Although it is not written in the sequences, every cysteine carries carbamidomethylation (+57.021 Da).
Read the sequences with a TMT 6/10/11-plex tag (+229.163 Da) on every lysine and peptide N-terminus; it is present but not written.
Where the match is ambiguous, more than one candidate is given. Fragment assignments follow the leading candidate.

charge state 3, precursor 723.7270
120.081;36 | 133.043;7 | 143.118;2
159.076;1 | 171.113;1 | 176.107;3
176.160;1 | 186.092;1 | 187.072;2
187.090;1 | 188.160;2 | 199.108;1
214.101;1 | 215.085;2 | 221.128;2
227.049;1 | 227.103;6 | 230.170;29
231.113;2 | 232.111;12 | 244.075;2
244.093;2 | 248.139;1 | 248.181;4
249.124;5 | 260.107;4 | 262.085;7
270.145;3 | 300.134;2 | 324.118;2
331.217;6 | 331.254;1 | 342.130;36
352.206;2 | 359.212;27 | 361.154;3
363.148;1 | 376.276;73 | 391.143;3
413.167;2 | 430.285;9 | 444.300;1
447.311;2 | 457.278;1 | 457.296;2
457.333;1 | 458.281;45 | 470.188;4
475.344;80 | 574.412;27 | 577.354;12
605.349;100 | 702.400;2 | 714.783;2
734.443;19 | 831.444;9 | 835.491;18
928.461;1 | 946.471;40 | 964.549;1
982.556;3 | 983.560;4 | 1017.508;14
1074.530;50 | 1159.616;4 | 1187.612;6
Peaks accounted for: y1 +K 376.276, y2 +V 475.344, y3 +V 574.412, y4 +C 734.443, y5 +T 835.491, y6 +F 982.556, b1 +E 359.212, b2 +V 458.281, b3 +F 605.349, b4 +P 702.400, b5 +E 831.444, b6 +D 946.471, b7 +A 1017.508, b8 +G 1074.530, b9 +L 1187.612, y2-H2O 457.333, y6-H2O 964.549, b6-H2O 928.461, a1 331.217, a2 430.285, a3 577.354, a9 1159.616, GL-CO internal 143.118, DA-CO internal 159.076, GL internal 171.113, DA internal 187.072, PE-CO internal 199.108, FT-CO internal 221.128, PE internal 227.103, FT-H2O internal 231.113, CV-CO internal 232.111, TC-H2O internal 244.075, DAG internal 244.093, FT internal 249.124, CV internal 260.107, TC internal 262.085, PED-H2O internal 324.118, PED internal 342.130, TCV internal 361.154, PEDA internal 413.167, PEDAG internal 470.188, immonium F 120.081, immonium C(cam) 133.043, cleaved tag 230.170
Call: EVFPEDAGLFTCVVK
How sure: confident
Calculated monoisotopic mass: 2168.1593 Da; Error: -0.1 ppm; Matched intensity: 94%; Backbone bonds with an ion: 14 of 14; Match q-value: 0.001; Observed mass: 2168.159 Da; Order taken from the database: none

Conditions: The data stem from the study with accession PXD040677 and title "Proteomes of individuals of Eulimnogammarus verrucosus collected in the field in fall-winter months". Conditions of this sample: organism: Eulimnogammarus verrucosus; material: whole body; setting: lake littoral, field collected. The peptides come from proteins digested with trypsin. Run on Q Exactive HF. Processing: isotope clusters collapsed and converted to charge 1; other peaks left as measured.